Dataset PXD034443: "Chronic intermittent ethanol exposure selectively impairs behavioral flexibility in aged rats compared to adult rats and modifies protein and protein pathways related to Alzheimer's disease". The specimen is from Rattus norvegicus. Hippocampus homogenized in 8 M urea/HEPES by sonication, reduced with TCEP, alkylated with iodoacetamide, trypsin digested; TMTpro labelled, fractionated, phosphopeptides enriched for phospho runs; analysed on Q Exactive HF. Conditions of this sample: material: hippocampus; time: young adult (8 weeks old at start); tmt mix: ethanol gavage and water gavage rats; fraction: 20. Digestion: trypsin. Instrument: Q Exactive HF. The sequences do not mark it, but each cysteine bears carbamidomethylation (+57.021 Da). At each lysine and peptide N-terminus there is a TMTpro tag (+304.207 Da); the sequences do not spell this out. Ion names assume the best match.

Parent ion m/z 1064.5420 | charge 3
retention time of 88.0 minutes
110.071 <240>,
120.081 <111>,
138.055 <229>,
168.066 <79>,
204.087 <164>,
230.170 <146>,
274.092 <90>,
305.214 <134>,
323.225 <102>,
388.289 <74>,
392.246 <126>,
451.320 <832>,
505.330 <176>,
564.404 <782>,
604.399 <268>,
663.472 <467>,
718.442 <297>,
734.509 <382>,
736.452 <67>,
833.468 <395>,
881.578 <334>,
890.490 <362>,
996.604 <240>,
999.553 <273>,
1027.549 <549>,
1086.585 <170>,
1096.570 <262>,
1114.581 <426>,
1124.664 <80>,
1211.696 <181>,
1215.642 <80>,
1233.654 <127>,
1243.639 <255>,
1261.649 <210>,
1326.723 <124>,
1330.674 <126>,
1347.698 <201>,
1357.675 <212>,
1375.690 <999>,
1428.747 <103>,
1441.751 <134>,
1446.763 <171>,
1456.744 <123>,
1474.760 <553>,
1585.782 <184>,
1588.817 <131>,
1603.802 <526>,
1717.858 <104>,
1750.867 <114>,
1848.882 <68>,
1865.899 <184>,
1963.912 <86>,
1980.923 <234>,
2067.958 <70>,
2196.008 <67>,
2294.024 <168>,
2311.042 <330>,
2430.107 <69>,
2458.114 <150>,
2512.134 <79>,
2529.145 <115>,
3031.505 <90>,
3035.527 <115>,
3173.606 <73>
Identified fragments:
  110.07 immonium H
  120.08 immonium F
  305.21 tag ion
  392.25 b_1
  451.32 y_1
  505.33 b_2
  564.40 y_2
  604.40 b_3
  663.47 y_3
  718.44 b_4
  734.51 y_4
  833.47 b_5
  881.58 y_5
  890.49 b_6
  996.60 y_6
  999.55 a_7
  1027.55 b_7
  1086.59 a_8
  1096.57 b_8-H2O
  1114.58 b_8
  1124.66 y_7
  1211.70 y_8
  1233.65 a_9
  1243.64 b_9-H2O
  1261.65 b_9
  1326.72 y_9
  1347.70 a_10
  1357.68 b_10-H2O
  1375.69 b_10
  1441.75 y_10
  1446.76 a_11
  1456.74 b_11-H2O
  1474.76 b_11
  1585.78 b_12-H2O
  1588.82 y_11
  1603.80 b_12
  1717.86 y_12
  1750.87 b_13
  1848.88 b_14-NH3
  1865.90 b_14
  1963.91 b_15-NH3
  1980.92 b_15
  2067.96 b_16
  2196.01 b_17
  2294.02 b_18-NH3
  2311.04 b_18
  2430.11 a_19
  2458.11 b_19
  2512.13 b_20-NH3
  2529.15 b_20
Best match: SIVNN(deam)GHSFNVEFDDSQDFAVLK (almost certain)
Precursor mass error: -0.8 ppm
Explained intensity: 89%
From protein: Carbonic anhydrase 2 (Ca2, P27139)
Residues: 58-80
Organism: Rattus norvegicus